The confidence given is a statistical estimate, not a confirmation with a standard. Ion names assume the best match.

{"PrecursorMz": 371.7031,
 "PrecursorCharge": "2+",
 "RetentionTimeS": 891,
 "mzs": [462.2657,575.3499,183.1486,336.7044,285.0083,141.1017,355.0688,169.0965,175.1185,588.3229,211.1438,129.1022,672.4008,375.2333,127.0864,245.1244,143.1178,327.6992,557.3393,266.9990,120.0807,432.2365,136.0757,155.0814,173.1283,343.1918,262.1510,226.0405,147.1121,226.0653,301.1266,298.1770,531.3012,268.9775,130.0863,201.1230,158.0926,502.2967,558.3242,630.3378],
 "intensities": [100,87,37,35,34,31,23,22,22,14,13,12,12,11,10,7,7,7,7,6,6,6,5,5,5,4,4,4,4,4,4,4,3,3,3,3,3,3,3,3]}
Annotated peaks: 127.0864 a2+, 155.0814 b2+, 158.0926 y1-NH3+, 175.1185 y1+, 343.1918 y6++, 432.2365 y3+, 531.3012 y4+, 588.3229 y5+
Best candidate: GPGVAWR
Reliability: 0.90
PTMs: none
Chemical formula: C34H51N11O8
Monoisotopic mass: 741.3922 Da
Intensity explained: 12%
Bond coverage: 5 of 6
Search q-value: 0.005

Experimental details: Source species: Arabidopsis thaliana. Digestion enzyme: trypsin. Note that the data were acquired on LTQ with HCD fragmentation.